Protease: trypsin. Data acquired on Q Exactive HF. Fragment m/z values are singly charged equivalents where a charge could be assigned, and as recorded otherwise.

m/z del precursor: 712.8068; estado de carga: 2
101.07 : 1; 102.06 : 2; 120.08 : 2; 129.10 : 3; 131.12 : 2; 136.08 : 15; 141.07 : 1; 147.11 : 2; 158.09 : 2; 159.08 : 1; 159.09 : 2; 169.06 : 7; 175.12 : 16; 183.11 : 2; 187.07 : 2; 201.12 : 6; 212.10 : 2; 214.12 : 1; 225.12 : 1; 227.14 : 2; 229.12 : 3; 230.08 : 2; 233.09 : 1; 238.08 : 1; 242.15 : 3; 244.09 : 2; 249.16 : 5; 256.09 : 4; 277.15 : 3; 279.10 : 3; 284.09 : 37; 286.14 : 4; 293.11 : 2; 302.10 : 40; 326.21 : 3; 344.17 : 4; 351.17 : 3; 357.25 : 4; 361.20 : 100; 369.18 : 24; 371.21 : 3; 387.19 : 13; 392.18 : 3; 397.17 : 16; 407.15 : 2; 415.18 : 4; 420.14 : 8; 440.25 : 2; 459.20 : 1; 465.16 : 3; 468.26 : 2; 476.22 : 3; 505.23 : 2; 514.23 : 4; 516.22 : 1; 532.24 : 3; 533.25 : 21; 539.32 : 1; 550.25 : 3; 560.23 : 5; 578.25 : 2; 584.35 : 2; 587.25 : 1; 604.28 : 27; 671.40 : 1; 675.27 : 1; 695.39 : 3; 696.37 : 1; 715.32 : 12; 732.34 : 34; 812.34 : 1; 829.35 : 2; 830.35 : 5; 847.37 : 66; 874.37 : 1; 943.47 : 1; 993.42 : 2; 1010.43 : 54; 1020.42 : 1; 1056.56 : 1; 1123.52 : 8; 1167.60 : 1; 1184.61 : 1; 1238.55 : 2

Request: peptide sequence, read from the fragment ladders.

The precursor sits at m/z 712.8068 with charge 2+, so the neutral mass is 1423.599 Da.

y-ion series, C-terminus onward, starting at 19.018 (water plus a proton):
y1 175.12: +156.10 = R
y2 361.20: +186.08 = W
y3 476.22: +115.02 = D
y4 533.25: +57.03 = G
y5 604.28: +71.03 = A
y6 732.34: +128.06 = Q
y7 847.37: +115.03 = D
y8 1010.43: +163.06 = Y
y9 1123.52: +113.09 = L/I
y10 1238.55: +115.03 = D
Gap from the last y ion to MH+: 186.06 = a gap that fits A + D, or E + G (order open)

b series (read from the N-terminus; start 1.007, a proton):
b? 187.07: +186.06 = a gap that fits W, or A + D, or E + G (order open)
b? 302.10: +115.03 = D
b? 415.18: +113.08 = L/I
b? 578.25: +163.07 = Y

That gives [186.06 Da]DLYDQAGDWR; these steps do not settle the rest. Any L could be I.

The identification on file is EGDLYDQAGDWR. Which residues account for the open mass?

- EG: calculated 186.064, observed 186.06
Total: 1423.600 Da calculated, 1423.599 Da from the precursor.

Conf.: 99%
Peak annotations: 101.07: immonium Q | 102.06: a1 | 136.08: immonium Y | 158.09: y1-NH3 | 159.08: a2 | 159.09: immonium W | 169.06: b2-H2O | 175.12: y1 | 187.07: b2 | 201.12: int DL-CO | 229.12: int DL | 244.09: int DQ | 249.16: int LY-CO | 277.15: int LY | 279.10: int YD | 284.09: b3-H2O | 286.14: int GDL | 302.10: b3 | 344.17: y2-NH3 | 361.20: y2 | 387.19: a4 | 392.18: int DLY | 397.17: b4-H2O | 407.15: int YDQ | 415.18: b4 | 459.20: y3-NH3 | 476.22: y3 | 516.22: y4-NH3 | 533.25: y4 | 550.25: a5 | 560.23: b5-H2O | 578.25: b5 | 587.25: y5-NH3 | 604.28: y5 | 675.27: b6-H2O | 715.32: y6-NH3 | 732.34: y6 | 830.35: y7-NH3 | 847.37: y7 | 1010.43: y8 | 1123.52: y9 | 1238.55: y10